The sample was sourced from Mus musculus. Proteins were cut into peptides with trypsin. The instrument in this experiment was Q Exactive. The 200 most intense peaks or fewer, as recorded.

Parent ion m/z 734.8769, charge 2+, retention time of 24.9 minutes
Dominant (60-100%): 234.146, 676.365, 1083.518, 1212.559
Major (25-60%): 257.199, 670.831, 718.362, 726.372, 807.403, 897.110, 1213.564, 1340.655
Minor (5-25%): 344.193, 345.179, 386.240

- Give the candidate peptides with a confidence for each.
  KKEFEMSNLQSK [secure, 99%]

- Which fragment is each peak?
  234.146 y2
676.365 y6
807.403 y7
1083.518 y9
1212.559 y10
1340.655 y11
670.831 y11++
257.199 b2
386.240 b3
344.193 y3-H2O
345.179 y3-NH3
726.372 precursor-NH3++
1213.564 y10 13C

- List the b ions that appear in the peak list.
  b2 and b3.